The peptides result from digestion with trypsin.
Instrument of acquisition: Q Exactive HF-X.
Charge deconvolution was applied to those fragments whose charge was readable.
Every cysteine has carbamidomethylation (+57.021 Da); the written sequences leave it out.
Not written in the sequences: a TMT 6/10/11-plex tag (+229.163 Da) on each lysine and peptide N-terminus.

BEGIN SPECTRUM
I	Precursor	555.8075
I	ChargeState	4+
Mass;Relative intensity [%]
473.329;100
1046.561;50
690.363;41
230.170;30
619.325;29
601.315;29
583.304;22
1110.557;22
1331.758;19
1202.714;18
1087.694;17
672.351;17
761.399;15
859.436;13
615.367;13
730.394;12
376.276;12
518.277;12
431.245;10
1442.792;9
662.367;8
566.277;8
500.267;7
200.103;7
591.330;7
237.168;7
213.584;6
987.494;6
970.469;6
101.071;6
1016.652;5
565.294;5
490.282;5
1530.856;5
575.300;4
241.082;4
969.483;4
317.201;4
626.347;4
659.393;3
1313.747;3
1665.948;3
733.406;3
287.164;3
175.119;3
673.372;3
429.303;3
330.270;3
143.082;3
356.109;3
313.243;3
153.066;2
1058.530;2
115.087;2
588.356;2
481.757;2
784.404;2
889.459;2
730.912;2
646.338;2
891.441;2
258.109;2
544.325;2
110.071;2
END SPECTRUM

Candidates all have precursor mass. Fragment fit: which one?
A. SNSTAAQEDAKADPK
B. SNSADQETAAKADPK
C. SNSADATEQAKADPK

Answer: A
The number of matched b and y ions is 17 for A, 10 for B and 10 for C.

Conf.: 99%
Fragment matches:
  101.071 imm. Q
  115.087 AA-CO internal
  143.082 AA internal
  200.103 AQ internal
  230.170 intact tag
  237.168 y2++
  258.109 QE internal
  317.201 b1
  376.276 y1
  429.303 AK internal
  431.245 b2
  473.329 y2
  490.282 a3
  500.267 b3-H2O
  518.277 b3
  588.356 y3
  591.330 a4
  601.315 b4-H2O
  615.367 DAKA internal
  619.325 b4
  659.393 y4
  662.367 a5
  672.351 b5-H2O
  673.372 EDAK internal
  690.363 b5
  733.406 a6
  761.399 b6
  889.459 b7
  1016.652 y5
  1087.694 y6
  1202.714 y7
  1313.747 y8-H2O
  1331.758 y8
  1442.792 y9-NH3
  1530.856 y10